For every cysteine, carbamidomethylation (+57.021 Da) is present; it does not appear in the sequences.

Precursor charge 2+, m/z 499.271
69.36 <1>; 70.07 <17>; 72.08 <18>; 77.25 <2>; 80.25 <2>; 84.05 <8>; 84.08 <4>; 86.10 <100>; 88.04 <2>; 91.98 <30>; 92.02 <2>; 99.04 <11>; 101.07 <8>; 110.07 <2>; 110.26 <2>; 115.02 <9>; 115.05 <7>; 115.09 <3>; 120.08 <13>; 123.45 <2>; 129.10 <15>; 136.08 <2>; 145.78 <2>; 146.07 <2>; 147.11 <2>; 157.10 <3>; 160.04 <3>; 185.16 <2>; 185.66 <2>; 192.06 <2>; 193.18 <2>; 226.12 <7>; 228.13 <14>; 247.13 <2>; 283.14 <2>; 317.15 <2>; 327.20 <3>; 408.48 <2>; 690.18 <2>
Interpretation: no confident match
Neutral mass: 996.527 Da

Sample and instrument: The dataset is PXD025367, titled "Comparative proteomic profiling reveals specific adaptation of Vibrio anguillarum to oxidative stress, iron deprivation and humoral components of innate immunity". Material from Vibrio anguillarum was analysed. The study examines how the fish pathogen Vibrio anguillarum adapts its proteome to conditions mimicking vibriosis: growth phase, oxidative stress, iron limitation and exposure to salmon serum (complement). Cell pellets and secretomes were profiled by label-free proteomics. Proteolysis was carried out with trypsin. Fragmentation was carried out by HCD, with Q Exactive as the instrument.